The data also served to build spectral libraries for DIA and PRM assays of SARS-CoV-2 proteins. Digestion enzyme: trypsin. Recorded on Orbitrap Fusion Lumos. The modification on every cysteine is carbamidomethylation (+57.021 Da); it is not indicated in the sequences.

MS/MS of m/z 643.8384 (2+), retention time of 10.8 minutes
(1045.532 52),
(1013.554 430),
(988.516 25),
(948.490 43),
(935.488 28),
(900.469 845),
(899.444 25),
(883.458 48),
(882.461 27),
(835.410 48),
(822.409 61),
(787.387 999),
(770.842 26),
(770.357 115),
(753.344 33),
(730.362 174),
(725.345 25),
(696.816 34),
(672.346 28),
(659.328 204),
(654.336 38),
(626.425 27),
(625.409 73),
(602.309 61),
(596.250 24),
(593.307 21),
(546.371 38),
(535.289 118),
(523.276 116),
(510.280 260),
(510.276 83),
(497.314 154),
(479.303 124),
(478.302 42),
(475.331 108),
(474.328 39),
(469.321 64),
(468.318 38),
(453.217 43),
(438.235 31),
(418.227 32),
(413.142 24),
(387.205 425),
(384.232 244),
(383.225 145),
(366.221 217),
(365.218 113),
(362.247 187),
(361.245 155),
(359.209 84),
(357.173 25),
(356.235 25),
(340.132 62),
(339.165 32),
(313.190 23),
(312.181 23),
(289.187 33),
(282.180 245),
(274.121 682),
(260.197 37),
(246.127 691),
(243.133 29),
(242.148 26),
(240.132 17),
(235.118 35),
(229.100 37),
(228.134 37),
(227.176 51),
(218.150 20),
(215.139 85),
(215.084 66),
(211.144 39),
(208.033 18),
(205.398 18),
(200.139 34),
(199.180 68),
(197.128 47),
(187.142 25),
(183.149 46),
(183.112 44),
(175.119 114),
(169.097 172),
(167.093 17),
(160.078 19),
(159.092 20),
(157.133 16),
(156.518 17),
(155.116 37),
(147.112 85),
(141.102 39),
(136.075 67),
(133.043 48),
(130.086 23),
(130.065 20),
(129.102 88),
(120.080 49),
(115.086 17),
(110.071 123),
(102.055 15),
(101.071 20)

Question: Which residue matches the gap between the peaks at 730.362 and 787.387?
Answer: Measured gap 57.025 versus residue mass 57.021: a match to glycine (G).

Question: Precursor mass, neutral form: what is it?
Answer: Mass (neutral) 1285.662 Da, computed as (m/z − 1.00728) × 2.

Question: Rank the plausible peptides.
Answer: CLIIGAGPCGLR
Posterior probability: 99%

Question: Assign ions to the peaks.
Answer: a1 at 133.04 | y1 at 175.12 | internal-LI-CO at 199.18 | internal-LI at 227.18 | internal-IGA at 242.15 | a2 at 246.13 | b2 at 274.12 | y7-NH3²⁺ at 357.17 | a3 at 359.21 | b3 at 387.21 | y5 at 602.31 | y6 at 659.33 | y7 at 730.36 | y8-NH3 at 770.36 | y8 at 787.39 | y9 at 900.47 | y10 at 1013.55

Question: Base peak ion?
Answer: At m/z 787.387 the ion is y8, which denotes the last 8 residues (GAGPCGLR), charge 1+.

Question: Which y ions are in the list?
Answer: y1, y5, y6, y7, y8, y9 and y10.

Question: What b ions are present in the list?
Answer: b2 and b3.